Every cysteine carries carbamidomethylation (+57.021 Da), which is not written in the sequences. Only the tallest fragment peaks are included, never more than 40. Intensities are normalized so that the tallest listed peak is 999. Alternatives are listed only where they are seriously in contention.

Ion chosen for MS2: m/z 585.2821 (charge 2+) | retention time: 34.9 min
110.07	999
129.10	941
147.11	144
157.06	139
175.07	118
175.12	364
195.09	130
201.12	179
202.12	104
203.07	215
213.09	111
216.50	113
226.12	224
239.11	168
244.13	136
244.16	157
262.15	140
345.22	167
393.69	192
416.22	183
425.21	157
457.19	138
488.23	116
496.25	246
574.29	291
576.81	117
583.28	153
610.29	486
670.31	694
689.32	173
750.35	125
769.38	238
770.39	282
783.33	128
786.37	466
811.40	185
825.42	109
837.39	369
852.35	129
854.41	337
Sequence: SDISR[+0.9840]NAYSR
Conf.: probable
Monoisotopic mass: 1168.5473 Da
Mass error: +2.0 ppm
Share of listed intensity explained: 22%
Protein match: Ermin (ERMN, Q8TAM6)
Protein's organism: Homo sapiens
Measured neutral mass: 1168.550 Da
Identified fragments:
175.12 y1
262.15 y2
425.21 y3
496.25 y4
610.29 y5
854.41 y7
203.07 b2
750.35 y6-NH3
175.07 a2

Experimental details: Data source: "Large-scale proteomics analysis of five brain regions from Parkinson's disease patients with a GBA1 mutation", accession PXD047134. Sample: Homo sapiens. Non-targeted proteomics of post-mortem brain tissue from Parkinson's disease patients with a GBA1 mutation, idiopathic Parkinson's disease patients and matched controls. The study asks how protein levels and pathways differ between these groups across five brain regions. Sample details: material: brain tissue; clinical group: idiopathic Parkinson's disease. Proteins were cut into peptides with trypsin. Instrument: Q Exactive HF; fragmentation: HCD.